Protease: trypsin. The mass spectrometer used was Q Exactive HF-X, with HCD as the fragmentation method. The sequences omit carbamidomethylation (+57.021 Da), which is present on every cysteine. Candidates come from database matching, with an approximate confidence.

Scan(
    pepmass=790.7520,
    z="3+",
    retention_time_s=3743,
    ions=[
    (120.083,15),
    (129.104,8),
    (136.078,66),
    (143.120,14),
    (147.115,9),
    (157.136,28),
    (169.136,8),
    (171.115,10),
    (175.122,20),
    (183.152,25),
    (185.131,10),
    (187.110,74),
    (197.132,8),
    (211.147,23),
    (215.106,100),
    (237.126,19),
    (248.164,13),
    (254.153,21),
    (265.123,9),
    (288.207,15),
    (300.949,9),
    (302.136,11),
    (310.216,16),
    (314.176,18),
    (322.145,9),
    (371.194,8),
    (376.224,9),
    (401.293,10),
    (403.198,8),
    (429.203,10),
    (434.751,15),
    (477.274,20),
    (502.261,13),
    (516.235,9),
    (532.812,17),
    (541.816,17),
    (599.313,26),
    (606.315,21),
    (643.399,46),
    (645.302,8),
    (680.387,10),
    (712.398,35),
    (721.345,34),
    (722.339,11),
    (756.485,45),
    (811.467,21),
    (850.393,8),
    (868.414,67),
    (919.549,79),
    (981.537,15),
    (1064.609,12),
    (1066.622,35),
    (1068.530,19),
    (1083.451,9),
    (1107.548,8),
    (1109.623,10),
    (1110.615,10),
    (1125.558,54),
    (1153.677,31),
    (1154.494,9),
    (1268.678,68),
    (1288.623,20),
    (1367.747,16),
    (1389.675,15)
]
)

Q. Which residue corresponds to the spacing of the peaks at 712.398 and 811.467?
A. The gap amounts to 99.069; the matching residue is valine (V) at residue mass 99.068.

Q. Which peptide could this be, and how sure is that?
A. PIVSSDIVGITYGSLFDETQTK, probability 99%

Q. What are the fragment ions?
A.
mz,ion
120.083,imm(F)
129.104,y1-18
136.078,imm(Y)
147.115,y1
183.152,a2
211.147,b2
248.164,y2
310.216,b3
322.145,internal-TYG
376.224,y3
477.274,y4
599.313,b6
606.315,y5
712.398,b7
721.345,y6
811.467,b8
868.414,y7
1064.609,b11-18
1068.530,y9
1107.548,y10-18
1125.558,y10
1288.623,y11
1389.675,y12

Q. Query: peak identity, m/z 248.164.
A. For m/z 248.164, the assignment is y2: the last 2 residues (TK), charge 1+.

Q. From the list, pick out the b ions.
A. b2, b3, b6, b7 and b8.

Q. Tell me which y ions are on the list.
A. y1, y2, y3, y4, y5, y6, y7, y9, y10, y11 and y12.